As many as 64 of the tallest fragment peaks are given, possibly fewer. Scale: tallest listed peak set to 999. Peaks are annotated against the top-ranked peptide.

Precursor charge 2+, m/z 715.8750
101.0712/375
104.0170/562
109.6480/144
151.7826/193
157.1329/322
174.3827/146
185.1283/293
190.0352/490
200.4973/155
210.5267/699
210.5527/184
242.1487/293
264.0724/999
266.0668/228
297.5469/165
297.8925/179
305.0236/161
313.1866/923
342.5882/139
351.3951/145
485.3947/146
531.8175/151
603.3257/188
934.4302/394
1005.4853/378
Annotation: 101.0712 [Q immonium], 157.1329 [a2], 185.1283 [b2], 313.1866 [b3], 603.3257 [y5], 934.4302 [y8], 1005.4853 [y9]
First choice: AIQLAEMASINNR
Match probability: 90%
Modified residues: none
Formula: C59H103N19O20S
Calculated mass: 1429.7347 Da
Backbone bonds with an ion: 5 of 12
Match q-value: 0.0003
From protein: NAD kinase 1 (ppnKA, O31612)
Organism: Bacillus subtilis
Order not fixed by the main ion series: A1-I2, E6-A8, S9-R13

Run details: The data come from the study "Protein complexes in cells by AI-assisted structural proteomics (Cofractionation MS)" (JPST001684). Sample source (organism): Bacillus subtilis subsp. subtilis str. 168. Experimental condition: strain: 168. Enzyme used for proteolysis: trypsin. Note that the instrument was Q Exactive.